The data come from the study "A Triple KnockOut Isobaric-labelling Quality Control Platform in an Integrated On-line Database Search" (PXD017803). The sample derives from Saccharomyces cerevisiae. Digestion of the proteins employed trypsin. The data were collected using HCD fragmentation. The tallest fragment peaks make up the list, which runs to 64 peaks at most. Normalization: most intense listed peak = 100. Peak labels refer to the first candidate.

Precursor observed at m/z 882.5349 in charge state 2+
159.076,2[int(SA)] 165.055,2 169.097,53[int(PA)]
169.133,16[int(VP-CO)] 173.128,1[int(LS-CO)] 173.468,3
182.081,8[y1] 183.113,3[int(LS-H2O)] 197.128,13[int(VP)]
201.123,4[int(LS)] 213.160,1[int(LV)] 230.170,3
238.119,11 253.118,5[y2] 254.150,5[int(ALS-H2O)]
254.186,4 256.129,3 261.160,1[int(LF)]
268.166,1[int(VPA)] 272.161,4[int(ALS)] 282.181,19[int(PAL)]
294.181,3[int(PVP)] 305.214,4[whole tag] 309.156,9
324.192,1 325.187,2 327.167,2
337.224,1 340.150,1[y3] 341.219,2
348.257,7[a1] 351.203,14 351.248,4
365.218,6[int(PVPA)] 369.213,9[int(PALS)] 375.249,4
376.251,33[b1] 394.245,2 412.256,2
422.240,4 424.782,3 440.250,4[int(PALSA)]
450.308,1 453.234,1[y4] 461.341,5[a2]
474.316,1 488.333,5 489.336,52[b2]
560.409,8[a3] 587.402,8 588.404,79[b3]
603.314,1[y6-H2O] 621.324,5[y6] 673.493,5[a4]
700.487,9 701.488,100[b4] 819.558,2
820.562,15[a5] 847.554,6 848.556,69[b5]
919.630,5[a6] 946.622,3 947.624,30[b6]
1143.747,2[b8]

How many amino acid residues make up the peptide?
Peptide length = 14 residues.

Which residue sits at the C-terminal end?
That is tyrosine (Y).

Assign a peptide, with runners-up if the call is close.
{"(+304.21)-ALVLFVPVPALSAY": "near certain"}

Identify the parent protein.
Small ribosomal subunit protein eS7B (RPS7B, P48164), residues 57 to 70.

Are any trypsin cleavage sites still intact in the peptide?
Missed cleavages: none.

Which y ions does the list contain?
y1, y2, y3, y4 and y6.